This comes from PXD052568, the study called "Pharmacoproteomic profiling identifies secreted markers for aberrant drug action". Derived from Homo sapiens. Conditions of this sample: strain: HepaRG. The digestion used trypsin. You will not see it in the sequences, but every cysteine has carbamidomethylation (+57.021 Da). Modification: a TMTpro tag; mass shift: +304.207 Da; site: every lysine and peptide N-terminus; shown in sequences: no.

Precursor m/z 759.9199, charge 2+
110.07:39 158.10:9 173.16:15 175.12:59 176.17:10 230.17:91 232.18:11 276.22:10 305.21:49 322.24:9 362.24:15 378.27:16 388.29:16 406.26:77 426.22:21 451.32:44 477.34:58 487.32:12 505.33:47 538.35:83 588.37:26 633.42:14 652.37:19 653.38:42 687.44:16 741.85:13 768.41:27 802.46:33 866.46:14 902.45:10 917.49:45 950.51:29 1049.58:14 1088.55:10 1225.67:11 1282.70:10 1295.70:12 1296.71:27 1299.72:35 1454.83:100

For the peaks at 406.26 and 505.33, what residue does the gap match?
The match is valine (V): gap 99.07, residue mass 99.07.

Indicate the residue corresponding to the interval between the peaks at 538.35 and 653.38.
Taking the difference yields 115.03, in agreement with aspartate (D), residue mass 115.03.

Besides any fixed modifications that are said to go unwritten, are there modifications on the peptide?
Yes, specifically oxidation on M3.

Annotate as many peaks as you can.
451.32 is y1, 538.35 is y2, 653.38 is y3, 768.41 is y4, 406.26 is b1, 505.33 is b2, 652.37 is b3, 866.46 is b5, 950.51 is y6-CH4SO, 1049.58 is y7-CH4SO, 487.32 is b2-H2O, 588.37 is b3-CH4SO, 687.44 is b4-CH4SO, 802.46 is b5-CH4SO, 917.49 is b6-CH4SO, 378.27 is a1, 477.34 is a2, 305.21 is cleaved tag

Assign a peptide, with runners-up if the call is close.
{"TVM[Oxidation]VDDSK": "99%"}

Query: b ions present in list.
b1, b2, b3 and b5.

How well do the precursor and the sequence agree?
Referenced to the computed m/z of 759.9201, the error is -0.3 ppm.

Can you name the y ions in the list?
y1, y2, y3 and y4.

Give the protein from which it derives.
Talin-2 (TLN2, Q9Y4G6), residues 101 to 108.